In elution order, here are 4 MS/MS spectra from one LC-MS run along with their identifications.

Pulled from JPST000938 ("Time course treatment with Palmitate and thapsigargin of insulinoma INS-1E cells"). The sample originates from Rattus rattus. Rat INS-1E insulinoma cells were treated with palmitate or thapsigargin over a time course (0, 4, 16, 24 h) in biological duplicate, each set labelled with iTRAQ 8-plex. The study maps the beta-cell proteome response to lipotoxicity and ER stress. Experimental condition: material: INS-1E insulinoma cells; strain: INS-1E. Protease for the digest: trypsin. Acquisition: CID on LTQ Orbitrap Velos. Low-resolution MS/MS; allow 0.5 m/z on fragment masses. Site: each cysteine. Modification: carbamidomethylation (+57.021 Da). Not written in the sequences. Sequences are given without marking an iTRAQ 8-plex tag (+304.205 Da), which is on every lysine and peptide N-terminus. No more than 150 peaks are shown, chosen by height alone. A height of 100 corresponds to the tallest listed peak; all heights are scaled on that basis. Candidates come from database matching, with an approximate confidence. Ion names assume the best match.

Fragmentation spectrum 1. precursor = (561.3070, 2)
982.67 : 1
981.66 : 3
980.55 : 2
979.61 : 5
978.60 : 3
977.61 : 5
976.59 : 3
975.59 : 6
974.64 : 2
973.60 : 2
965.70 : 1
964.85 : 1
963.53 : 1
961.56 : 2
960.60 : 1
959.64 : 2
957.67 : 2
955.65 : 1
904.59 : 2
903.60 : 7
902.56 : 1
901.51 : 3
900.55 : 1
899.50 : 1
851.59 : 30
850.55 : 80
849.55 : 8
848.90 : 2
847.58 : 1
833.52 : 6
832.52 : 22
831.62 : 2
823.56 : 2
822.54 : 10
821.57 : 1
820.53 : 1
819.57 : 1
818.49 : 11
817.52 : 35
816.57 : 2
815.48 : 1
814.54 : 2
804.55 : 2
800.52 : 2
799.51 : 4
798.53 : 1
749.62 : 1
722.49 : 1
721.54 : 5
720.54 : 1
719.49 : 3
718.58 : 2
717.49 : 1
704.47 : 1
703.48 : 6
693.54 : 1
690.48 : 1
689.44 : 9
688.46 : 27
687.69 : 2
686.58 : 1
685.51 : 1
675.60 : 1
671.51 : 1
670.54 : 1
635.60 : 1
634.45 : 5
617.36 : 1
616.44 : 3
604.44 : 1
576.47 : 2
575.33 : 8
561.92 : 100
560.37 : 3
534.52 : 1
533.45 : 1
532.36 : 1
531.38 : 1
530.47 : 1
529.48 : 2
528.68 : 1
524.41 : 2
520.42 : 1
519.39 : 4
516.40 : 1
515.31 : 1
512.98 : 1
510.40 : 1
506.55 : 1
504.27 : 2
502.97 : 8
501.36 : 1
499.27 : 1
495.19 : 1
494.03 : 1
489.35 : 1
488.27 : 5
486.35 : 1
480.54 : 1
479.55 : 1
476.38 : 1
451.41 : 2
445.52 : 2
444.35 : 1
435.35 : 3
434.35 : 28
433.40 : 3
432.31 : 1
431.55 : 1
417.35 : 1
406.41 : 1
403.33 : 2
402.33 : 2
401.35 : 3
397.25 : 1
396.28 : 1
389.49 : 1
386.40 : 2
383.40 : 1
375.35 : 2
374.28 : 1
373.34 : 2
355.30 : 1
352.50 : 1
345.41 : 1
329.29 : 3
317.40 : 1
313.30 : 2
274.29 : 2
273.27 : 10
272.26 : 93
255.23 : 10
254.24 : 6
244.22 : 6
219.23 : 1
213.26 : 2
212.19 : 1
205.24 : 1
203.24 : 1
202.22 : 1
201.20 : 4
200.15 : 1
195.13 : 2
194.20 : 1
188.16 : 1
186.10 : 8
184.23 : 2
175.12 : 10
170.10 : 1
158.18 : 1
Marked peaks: 175.12 = y1 +R | 272.26 = y2 +P | 401.35 = y3 +E | 488.27 = y4 +S | 575.33 = y5 +S | 688.46 = y6 +L | 434.35 = b1 +E | 634.45 = b3 +LS | 721.54 = b4 +S | 850.55 = b5 +E | 254.24 = y2-H2O | 255.23 = y2-NH3 | 529.48 = b2-H2O | 616.44 = b3-H2O | 703.48 = b4-H2O | 832.52 = b5-H2O | 519.39 = a2 | 822.54 = a5 | 435.35 = b1 isotope | 489.35 = y4 isotope | 576.47 = y5 isotope | 617.36 = b3-H2O isotope | 635.60 = b3 isotope | 689.44 = y6 isotope | 704.47 = b4-H2O isotope | 722.49 = b4 isotope | 833.52 = b5-H2O isotope | 851.59 = b5 isotope
Match: ELSSEPR
Probability: 99%
Not ruled out: -
Formula: C40[13C]7H80N13[15N]O17
Intensity explained: 50%

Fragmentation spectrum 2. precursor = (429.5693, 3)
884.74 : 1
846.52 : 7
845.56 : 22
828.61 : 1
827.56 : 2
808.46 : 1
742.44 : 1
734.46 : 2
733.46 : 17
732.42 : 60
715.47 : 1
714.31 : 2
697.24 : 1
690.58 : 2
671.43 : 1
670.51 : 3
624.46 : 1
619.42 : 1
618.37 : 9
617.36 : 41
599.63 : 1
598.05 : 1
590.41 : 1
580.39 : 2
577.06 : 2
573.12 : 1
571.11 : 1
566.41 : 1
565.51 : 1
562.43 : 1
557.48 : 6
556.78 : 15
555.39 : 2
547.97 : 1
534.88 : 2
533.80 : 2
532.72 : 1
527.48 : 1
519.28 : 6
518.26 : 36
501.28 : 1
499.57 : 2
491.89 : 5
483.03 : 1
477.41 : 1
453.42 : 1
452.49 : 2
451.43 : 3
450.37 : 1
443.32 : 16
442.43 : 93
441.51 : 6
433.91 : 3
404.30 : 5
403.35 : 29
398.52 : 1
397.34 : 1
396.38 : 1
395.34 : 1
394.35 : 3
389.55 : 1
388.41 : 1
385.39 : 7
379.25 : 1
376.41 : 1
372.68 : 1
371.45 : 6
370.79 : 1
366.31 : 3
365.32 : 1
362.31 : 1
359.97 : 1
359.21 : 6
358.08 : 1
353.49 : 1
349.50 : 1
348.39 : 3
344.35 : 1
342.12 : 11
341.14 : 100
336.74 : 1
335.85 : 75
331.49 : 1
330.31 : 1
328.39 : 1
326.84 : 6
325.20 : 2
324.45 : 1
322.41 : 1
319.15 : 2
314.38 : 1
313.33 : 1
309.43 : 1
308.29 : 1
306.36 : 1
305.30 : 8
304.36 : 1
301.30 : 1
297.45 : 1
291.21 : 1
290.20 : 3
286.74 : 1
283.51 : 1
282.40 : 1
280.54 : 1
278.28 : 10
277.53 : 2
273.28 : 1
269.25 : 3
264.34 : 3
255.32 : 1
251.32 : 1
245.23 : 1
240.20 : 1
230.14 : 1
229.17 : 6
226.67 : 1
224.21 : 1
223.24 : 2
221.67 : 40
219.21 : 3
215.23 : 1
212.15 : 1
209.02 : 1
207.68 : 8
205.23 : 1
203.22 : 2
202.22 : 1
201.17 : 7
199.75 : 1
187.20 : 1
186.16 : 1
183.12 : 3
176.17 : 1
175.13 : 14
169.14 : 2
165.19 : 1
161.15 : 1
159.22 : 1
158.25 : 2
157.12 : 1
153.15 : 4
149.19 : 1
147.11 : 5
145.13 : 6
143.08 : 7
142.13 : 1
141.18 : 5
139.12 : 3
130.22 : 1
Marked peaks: 175.13 = y1 +R | 290.20 = y2 +D | 403.35 = y3 +L | 518.26 = y4 +D | 617.36 = y5 +V | 732.42 = y6 +D | 845.56 = y7 +L | 442.43 = b1 +H | 221.67 = b1(2+) | 278.28 = b2(2+) +L | 670.51 = b3 +D | 335.85 = b3(2+) | 556.78 = b7(2+) | 404.30 = y3 isotope | 443.32 = b1 isotope | 519.28 = y4 isotope | 618.37 = y5 isotope | 671.43 = b3 isotope | 733.46 = y6 isotope | 846.52 = y7 isotope
Match: HLDVDLDR
Probability: 99%
Not ruled out: -
Formula: C48[13C]7H91N16[15N]O18
Intensity explained: 59%

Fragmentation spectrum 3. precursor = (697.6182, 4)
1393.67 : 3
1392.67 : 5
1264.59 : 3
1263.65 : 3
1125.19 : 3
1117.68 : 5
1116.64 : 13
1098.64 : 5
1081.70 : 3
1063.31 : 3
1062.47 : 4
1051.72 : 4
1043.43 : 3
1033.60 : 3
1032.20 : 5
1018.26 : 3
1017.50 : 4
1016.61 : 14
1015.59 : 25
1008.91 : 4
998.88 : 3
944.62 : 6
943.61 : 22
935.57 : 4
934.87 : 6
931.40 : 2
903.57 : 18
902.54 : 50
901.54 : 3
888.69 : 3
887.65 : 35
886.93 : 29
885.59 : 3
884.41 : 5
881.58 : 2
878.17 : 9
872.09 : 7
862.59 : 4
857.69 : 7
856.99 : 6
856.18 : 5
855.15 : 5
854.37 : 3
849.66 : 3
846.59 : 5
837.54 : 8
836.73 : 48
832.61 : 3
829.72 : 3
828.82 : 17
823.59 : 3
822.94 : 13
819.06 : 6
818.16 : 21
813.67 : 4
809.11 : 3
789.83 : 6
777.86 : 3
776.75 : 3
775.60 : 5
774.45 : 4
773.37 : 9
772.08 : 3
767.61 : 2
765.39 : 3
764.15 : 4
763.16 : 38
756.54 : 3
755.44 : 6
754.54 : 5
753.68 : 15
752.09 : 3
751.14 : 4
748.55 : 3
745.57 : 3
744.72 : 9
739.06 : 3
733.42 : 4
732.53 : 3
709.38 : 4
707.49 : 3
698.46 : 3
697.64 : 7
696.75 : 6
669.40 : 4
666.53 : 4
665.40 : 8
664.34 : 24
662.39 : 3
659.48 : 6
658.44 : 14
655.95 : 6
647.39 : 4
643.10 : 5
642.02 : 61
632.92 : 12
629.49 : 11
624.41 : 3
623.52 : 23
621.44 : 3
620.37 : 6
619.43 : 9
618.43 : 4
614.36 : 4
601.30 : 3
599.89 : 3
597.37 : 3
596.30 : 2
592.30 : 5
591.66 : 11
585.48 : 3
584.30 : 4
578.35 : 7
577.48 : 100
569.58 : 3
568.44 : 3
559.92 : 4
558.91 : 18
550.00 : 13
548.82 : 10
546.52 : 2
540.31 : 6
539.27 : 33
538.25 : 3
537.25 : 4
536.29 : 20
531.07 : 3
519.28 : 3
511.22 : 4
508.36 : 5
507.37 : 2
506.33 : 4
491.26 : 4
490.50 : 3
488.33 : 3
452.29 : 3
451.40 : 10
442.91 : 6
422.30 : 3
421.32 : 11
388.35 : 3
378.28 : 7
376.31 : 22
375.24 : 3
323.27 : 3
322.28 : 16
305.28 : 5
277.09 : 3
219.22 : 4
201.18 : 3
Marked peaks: 322.28 = y2 +FR | 421.32 = y3 +V | 536.29 = y4 +D | 664.34 = y5 +Q | 548.82 = y6(2+) +K | 577.48 = y7(2+) +G | 642.02 = y8(2+) +E | 763.16 = y10(2+) +EL | 836.73 = y11(2+) +M[Oxidation] | 886.93 = y12(2+) +T | 591.66 = y12(3+) | 943.61 = y13(2+) +L | 629.49 = y13(3+) | 376.31 = b1 +A | 539.27 = b2 +Y | 773.37 = b4 +FS | 902.54 = b5 +E | 1015.59 = b6 +L | 1116.64 = b7 +T | 558.91 = b7(2+) | 1263.65 = b8 +M[Oxidation] | 1392.67 = b9 +E | 753.68 = b10(2+) +L | 818.16 = b11(2+) +E | 878.17 = y12-H2O(2+) | 755.44 = b4-H2O | 1098.64 = b7-H2O | 658.44 = a3 | 422.30 = y3 isotope | 537.25 = y4 isotope | 540.31 = b2 isotope | 665.40 = y5 isotope | 756.54 = b4-H2O isotope | 774.45 = b4 isotope | 903.57 = b5 isotope | 1016.61 = b6 isotope | 1117.68 = b7 isotope | 1264.59 = b8 isotope | 1393.67 = b9 isotope
Match: AYFSELTM[Oxidation]ELEGKQDVFR
Probability: 99%
Not ruled out: -
Formula: C111[13C]14H195N29[15N]2O38S
Intensity explained: 57%

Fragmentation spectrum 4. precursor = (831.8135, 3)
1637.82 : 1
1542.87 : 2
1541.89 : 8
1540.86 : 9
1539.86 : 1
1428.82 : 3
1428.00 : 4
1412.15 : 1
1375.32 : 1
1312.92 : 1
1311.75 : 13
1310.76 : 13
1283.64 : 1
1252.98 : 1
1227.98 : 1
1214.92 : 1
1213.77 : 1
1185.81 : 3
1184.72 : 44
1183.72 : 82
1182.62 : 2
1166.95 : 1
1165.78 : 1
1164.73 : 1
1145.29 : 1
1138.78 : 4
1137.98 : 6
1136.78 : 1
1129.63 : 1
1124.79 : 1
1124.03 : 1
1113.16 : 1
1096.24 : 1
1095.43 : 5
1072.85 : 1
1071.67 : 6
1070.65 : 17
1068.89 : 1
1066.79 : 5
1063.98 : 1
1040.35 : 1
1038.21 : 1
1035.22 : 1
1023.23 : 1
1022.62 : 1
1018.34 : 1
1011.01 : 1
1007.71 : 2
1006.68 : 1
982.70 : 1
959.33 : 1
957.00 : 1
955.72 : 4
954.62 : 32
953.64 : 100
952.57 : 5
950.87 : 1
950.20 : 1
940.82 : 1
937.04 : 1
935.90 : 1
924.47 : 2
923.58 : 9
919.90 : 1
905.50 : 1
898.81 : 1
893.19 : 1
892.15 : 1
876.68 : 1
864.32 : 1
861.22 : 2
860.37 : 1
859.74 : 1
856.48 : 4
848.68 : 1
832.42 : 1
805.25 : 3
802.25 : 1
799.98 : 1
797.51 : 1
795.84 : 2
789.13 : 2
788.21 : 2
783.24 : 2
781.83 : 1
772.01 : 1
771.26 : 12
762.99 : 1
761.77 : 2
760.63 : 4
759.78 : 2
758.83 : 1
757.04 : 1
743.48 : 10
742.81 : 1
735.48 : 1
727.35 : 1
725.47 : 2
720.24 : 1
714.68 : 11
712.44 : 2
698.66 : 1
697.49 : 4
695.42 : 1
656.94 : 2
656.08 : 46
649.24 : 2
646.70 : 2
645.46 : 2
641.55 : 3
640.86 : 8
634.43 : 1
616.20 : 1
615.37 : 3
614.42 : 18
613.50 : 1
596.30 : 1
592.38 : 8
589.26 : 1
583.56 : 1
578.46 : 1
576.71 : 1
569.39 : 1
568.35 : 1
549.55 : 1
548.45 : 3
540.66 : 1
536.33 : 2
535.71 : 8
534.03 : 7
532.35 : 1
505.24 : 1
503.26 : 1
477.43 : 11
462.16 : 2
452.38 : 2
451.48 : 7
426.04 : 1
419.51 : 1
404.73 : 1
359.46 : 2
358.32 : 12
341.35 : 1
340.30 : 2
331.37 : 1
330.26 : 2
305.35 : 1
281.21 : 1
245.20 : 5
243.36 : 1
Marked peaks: 451.48 = y1 +K | 614.42 = y2 +Y | 743.48 = y3 +E | 856.48 = y4 +L | 953.64 = y5 +P | 477.43 = y5(2+) | 1066.79 = y6 +L | 534.03 = y6(2+) | 1310.76 = y8 +PF | 656.08 = y8(2+) | 712.44 = y9(2+) +I | 760.63 = b4 | 923.58 = b5 +Y | 1070.65 = b6 +F | 535.71 = b6(2+) | 1183.72 = b7 +I | 592.38 = b7(2+) | 640.86 = b8(2+) +P | 1428.00 = b9 +F | 714.68 = b9(2+) | 1540.86 = b10 +L | 771.26 = b10(2+) | 725.47 = y3-H2O | 452.38 = y1 isotope | 615.37 = y2 isotope | 761.77 = b4 isotope | 924.47 = b5 isotope | 954.62 = y5 isotope | 1071.67 = b6 isotope | 1184.72 = b7 isotope | 1311.75 = y8 isotope | 1428.82 = b9 isotope | 1541.89 = b10 isotope
Match: NLIDYFIPFLPLEYK
Probability: 99%
Not ruled out: -
Formula: C109[13C]14H185N23[15N]2O29
Intensity explained: 75%